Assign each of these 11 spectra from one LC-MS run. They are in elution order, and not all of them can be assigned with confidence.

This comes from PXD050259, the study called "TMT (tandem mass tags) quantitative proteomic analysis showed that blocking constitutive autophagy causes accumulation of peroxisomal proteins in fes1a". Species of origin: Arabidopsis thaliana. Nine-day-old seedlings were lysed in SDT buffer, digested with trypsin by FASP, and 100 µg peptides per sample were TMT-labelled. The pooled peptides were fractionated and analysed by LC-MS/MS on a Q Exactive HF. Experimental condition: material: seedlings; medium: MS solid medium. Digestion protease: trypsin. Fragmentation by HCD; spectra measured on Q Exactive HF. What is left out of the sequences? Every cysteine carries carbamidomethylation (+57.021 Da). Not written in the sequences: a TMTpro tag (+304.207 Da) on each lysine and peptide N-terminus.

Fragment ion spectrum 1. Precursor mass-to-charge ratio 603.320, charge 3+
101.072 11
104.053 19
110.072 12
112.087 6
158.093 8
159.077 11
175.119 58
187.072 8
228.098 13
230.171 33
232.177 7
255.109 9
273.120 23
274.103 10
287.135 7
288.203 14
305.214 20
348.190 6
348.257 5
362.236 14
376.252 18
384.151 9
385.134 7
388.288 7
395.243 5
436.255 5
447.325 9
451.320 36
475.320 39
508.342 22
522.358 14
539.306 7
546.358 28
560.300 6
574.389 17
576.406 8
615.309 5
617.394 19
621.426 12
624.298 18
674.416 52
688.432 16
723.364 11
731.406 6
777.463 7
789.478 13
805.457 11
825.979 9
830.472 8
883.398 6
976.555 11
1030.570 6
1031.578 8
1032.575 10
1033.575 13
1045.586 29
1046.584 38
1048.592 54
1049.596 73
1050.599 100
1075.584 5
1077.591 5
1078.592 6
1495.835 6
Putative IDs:
- GM(+15.99)DVCISTTAK with an M+1 precursor	60%
What each peak is:
  451.32 y1
  305.21 cleaved tag
  104.05 imm(M)
  624.30 b3
  522.36 y2
  362.24 b1
  723.36 b4
  883.40 b5
  560.30 b3-CH4SO

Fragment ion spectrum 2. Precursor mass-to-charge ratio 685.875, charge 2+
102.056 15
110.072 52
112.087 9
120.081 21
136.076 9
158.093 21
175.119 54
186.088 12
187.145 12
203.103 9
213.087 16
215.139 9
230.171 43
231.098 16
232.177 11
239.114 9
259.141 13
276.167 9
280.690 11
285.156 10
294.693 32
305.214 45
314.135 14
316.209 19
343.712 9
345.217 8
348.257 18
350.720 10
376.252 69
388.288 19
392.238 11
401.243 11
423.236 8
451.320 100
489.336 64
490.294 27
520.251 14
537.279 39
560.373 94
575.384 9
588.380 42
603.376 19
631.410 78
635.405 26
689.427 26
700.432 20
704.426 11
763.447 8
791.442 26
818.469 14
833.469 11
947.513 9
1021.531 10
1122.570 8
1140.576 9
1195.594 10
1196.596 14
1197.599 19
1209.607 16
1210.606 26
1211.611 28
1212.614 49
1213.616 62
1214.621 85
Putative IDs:
- ANITENFTR with an M+1 precursor	99%
Formula: C53[13C]7H97N15[15N]2O19 | Calculated mass: 1368.7322 Da | Share of listed intensity explained: 26%
What each peak is:
  376.25 b1
  175.12 y1
  305.21 cleaved tag
  537.28 y4
  490.29 b2
  120.08 imm(F)
  158.09 y1-NH3
  603.38 b3
  348.26 a1
  102.06 imm(E)
  520.25 y4-NH3
  259.14 y2-NH3
  704.43 b4
  833.47 b5
  112.09 imm(R-NH3)
  276.17 y2
  947.51 b6
  575.38 a3
  423.24 y3

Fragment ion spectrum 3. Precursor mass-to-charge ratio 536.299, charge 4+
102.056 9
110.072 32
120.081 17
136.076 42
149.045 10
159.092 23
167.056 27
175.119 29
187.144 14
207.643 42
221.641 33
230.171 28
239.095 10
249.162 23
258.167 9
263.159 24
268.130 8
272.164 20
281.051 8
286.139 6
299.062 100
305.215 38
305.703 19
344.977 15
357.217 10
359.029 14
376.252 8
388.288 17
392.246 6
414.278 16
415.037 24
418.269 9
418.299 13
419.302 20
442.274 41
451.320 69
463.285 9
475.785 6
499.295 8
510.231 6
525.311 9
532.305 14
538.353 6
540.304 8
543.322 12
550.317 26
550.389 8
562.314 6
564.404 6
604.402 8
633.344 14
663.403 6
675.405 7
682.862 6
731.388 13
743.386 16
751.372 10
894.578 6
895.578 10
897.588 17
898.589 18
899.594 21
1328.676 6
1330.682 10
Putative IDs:
- HTLGYWEDEKVR with an M+1 precursor	99%
Formula: C85[13C]14H151N21[15N]4O27 | Calculated mass: 2140.1562 Da | Share of listed intensity explained: 35%
What each peak is:
  136.08 imm(Y)
  442.27 b1
  305.22 cleaved tag
  221.64 b1²⁺
  110.07 imm(H)
  175.12 y1
  263.16 b2-H2O²⁺
  159.09 imm(W)
  272.16 b2²⁺
  743.39 y9²⁺
  414.28 a1
  633.34 y7²⁺
  543.32 b2
  357.22 b4²⁺
  418.27 y4²⁺
  102.06 imm(E)
  525.31 b2-H2O
  540.30 y6²⁺
  475.79 y5²⁺

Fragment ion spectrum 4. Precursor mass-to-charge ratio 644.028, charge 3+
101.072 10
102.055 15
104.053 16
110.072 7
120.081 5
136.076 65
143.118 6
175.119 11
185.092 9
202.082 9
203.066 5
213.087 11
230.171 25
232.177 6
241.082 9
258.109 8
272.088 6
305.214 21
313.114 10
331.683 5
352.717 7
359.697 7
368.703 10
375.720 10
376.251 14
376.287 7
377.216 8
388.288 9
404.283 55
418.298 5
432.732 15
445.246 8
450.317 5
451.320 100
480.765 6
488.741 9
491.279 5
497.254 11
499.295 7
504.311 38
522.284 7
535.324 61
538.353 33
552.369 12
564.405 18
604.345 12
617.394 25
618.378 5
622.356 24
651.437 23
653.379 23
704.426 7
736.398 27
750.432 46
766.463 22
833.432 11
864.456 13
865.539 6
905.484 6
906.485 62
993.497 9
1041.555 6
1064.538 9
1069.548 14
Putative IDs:
- VMSNQEAVDSIK with an M+1 precursor	99%
Formula: C70[13C]14H143N17[15N]4O27S | Calculated mass: 1928.0534 Da | Share of listed intensity explained: 41%
What each peak is:
  451.32 y1
  535.32 b2
  404.28 b1
  736.40 b4
  622.36 b3
  651.44 y3
  766.46 y4
  305.21 cleaved tag
  564.41 y2
  104.05 imm(M)
  102.06 imm(E)
  864.46 b5
  604.35 b3-H2O
  101.07 imm(Q)
  993.50 b6
  1064.54 b7
  376.29 a1
  865.54 y5

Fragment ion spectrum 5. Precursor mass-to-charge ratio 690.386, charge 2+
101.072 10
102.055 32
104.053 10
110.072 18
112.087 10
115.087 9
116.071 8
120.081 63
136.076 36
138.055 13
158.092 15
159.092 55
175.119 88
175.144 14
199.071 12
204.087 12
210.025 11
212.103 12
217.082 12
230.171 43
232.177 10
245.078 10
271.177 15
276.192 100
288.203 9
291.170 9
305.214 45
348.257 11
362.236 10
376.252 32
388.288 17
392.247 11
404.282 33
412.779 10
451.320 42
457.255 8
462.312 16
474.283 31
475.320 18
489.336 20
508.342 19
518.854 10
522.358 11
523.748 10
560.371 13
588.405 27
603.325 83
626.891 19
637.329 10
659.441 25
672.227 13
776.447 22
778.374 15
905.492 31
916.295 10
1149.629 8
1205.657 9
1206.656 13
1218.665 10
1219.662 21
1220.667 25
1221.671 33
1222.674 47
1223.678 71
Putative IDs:
- ALATDEWLR with an M+1 precursor	99%
Formula: C56[13C]7H100N14[15N]2O18 | Calculated mass: 1377.7577 Da | Share of listed intensity explained: 35%
What each peak is:
  175.12 y1
  603.33 y4
  159.09 imm(W)
  305.21 cleaved tag
  102.06 imm(E)
  376.25 b1
  474.28 y3
  905.49 b6
  776.45 b5
  489.34 b2
  158.09 y1-NH3
  271.18 y2-NH3
  560.37 b3
  348.26 a1
  112.09 imm(R-NH3)
  288.20 y2
  457.26 y3-NH3

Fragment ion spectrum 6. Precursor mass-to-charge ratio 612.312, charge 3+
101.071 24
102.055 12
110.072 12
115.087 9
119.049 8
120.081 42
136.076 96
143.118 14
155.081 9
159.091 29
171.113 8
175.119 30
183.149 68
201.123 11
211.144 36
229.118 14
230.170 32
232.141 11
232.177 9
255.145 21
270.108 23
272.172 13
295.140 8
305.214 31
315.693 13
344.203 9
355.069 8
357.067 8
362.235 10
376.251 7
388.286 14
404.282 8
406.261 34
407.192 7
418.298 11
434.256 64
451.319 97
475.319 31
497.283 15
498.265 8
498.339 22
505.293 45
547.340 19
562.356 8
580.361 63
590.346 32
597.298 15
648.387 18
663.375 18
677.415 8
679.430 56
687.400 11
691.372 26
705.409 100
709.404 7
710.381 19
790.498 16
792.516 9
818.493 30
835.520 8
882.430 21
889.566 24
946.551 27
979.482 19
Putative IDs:
- EAWYPGDLSYATR with an M+2 precursor	99%
Formula: C78[13C]7H122N18[15N]2O25 | Calculated mass: 1831.9066 Da | Share of listed intensity explained: 31%
What each peak is:
  136.08 imm(Y)
  434.26 b1
  505.29 b2
  406.26 a1
  305.21 cleaved tag
  175.12 y1
  159.09 imm(W)
  691.37 b3
  270.11 int. PGD
  882.43 y8
  979.48 y9
  710.38 y6
  663.38 a3
  597.30 y5
  102.06 imm(E)

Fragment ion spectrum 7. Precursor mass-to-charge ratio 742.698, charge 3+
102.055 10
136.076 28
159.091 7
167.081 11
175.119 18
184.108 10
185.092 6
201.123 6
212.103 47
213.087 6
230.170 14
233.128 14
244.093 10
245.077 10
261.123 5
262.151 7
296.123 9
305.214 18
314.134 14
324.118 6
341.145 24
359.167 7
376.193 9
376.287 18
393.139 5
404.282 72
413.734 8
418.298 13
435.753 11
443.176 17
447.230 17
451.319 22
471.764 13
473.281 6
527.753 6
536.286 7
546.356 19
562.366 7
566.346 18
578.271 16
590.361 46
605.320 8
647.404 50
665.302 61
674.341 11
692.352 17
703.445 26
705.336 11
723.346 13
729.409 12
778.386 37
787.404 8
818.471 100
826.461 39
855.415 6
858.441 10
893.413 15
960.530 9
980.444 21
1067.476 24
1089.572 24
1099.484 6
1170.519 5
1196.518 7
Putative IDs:
- VWLDPNESSDISMANSR with an M+1 precursor	90%
- VWLDPN(+0.98)ESSDISMANSR	10%
Formula: C88[13C]7H150N24[15N]2O33S | Calculated mass: 2224.0755 Da | Share of listed intensity explained: 57%
What each peak is (top candidate):
  818.47 b4
  404.28 b1
  665.30 y6
  212.10 int. PN
  590.36 b2
  778.39 y7
  703.45 b3
  341.15 int. PNE
  1067.48 y10
  980.44 y9
  376.29 a1
  175.12 y1
  305.21 cleaved tag
  447.23 y4
  578.27 y5
  893.41 y8
  184.11 int. PN-CO
  102.06 imm(E)
  244.09 int. NE
  376.19 y3
  262.15 y2
  359.17 y3-NH3
  159.09 imm(W)
  1196.52 y11
  562.37 a2
  213.09 int. DP
  201.12 int. IS
  185.09 int. DP-CO

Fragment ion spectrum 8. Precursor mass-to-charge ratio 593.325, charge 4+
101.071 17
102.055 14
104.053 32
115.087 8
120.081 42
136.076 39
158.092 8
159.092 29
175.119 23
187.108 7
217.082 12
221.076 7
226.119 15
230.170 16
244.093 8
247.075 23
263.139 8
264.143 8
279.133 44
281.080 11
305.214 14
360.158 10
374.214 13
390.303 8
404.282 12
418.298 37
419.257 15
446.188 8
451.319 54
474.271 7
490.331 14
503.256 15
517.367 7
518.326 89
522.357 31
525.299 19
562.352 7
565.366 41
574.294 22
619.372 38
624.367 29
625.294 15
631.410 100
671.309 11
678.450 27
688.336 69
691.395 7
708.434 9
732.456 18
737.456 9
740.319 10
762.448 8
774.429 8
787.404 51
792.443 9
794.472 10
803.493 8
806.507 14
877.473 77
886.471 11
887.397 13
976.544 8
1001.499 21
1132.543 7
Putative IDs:
- VSAGLAEN(+0.98)QSLSEAWAK	70%
- VSAGLAENQ(+0.98)SLSEAWAK	15%
What each peak is (top candidate):
  451.32 y1
  619.37 b4
  522.36 y2
  159.09 imm(W)
  732.46 b5
  101.07 imm(Q)
  305.21 cleaved tag
  102.06 imm(E)
  404.28 b1
  708.43 y3
  803.49 b6
  762.45 y4-NH3
  562.35 b3

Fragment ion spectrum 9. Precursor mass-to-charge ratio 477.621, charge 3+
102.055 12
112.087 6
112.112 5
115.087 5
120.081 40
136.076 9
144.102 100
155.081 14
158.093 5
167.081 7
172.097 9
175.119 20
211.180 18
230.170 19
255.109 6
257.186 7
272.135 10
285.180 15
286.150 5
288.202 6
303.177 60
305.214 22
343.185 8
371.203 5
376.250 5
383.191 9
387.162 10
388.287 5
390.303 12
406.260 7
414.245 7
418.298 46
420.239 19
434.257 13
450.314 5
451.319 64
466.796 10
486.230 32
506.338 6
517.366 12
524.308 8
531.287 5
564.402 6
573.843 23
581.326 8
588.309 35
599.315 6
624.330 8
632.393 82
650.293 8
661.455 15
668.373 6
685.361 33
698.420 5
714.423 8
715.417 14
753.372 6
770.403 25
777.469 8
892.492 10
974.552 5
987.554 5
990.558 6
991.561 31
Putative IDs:
- LVDLPGLDQR with an M+1 precursor	90%
Formula: C57[13C]7H109N15[15N]2O19 | Calculated mass: 1428.8261 Da | Share of listed intensity explained: 36%
What each peak is:
  632.39 b3
  303.18 y2
  418.30 b1
  588.31 y5
  685.36 y6
  305.21 cleaved tag
  175.12 y1
  715.42 precursor²⁺
  390.30 a1
  517.37 b2
  383.19 int. DLPG
  343.19 y6²⁺
  112.09 imm(R-NH3)
  531.29 y4
  158.09 y1-NH3
  286.15 y2-NH3

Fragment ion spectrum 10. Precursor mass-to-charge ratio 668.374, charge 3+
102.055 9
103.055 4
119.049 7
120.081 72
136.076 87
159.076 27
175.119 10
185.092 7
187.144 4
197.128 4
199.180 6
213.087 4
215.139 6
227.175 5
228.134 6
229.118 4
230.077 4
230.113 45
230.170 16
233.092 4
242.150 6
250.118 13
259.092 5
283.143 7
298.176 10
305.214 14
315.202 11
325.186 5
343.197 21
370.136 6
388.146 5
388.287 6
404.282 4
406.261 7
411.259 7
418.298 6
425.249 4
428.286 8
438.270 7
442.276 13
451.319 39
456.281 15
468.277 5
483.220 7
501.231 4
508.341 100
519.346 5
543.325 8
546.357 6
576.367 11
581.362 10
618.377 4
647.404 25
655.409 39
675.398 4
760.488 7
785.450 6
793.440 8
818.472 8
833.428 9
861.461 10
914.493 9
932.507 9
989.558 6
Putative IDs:
- TIGALNDVEELTPLGR with an M+1 precursor	85%
Formula: C81[13C]7H149N21[15N]2O29 | Calculated mass: 2001.1067 Da | Share of listed intensity explained: 16%
What each peak is:
  647.40 b4
  305.21 cleaved tag
  442.28 y4
  576.37 b3
  175.12 y1
  914.49 y8
  102.06 imm(E)
  543.33 y5
  760.49 b5
  406.26 b1
  785.45 y7
  989.56 b7
  519.35 b2
  425.25 y4-NH3

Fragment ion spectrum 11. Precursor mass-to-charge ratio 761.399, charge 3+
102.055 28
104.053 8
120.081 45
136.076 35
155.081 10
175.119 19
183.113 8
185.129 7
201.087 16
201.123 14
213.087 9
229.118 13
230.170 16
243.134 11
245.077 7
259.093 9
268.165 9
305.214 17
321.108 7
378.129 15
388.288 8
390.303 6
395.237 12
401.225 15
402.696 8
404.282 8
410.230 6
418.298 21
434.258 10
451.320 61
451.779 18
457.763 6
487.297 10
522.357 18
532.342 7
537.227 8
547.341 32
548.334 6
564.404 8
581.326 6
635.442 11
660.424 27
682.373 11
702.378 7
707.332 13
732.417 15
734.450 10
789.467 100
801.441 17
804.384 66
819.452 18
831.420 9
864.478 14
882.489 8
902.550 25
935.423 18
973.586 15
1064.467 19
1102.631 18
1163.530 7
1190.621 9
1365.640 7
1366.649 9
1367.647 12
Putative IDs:
- LELELAEVEM(+15.99)PGLMACR with an M+1 precursor	90%
Formula: C91[13C]7H166N22[15N]2O31S3 | Calculated mass: 2280.1489 Da | Share of listed intensity explained: 40%
What each peak is:
  789.47 b4
  804.38 y7
  547.34 b2
  102.06 imm(E)
  660.42 b3
  902.55 b5
  418.30 b1
  175.12 y1
  1102.63 b7
  305.21 cleaved tag
  973.59 b6
  707.33 y6
  268.17 int. PGL
  402.70 y7²⁺
  537.23 y4
  104.05 imm(M)
  390.30 a1